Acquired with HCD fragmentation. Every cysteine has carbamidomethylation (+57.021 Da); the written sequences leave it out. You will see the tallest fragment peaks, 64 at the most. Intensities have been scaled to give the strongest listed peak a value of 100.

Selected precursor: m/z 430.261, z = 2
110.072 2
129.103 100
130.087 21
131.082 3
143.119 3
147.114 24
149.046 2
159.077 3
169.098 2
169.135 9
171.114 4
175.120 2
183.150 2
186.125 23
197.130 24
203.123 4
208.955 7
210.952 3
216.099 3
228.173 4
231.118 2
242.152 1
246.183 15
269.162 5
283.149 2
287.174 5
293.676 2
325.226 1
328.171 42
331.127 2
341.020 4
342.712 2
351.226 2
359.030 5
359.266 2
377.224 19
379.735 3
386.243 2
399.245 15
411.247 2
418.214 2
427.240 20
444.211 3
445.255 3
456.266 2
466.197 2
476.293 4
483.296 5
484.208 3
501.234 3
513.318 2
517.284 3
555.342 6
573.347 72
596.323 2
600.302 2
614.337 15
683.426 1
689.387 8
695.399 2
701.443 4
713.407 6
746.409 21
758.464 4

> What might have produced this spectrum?
1. TGKPVMVK, 0.99

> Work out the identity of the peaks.
147.114 y1; 246.183 y2; 377.224 y3; 476.293 y4; 573.347 y5; 701.443 y6; 351.226 y6++; 758.464 y7; 379.735 y7++; 159.077 b2; 287.174 b3; 483.296 b5; 242.152 b5++; 614.337 b6; 713.407 b7; 129.103 y1-H2O; 130.087 y1-NH3; 228.173 y2-H2O; 342.712 y6-NH3++; 269.162 b3-H2O; 596.323 b6-H2O; 695.399 b7-H2O; 131.082 a2; 325.226 KPV internal; 328.171 PVM internal; 427.240 PVMV internal; 456.266 KPVM internal

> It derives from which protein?
Small nuclear ribonucleoprotein F (SNRPF, P62306), residues 15 to 22.

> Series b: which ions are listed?
b2, b3, b5, b6 and b7.

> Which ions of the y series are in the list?
y1, y2, y3, y4, y5, y6 and y7.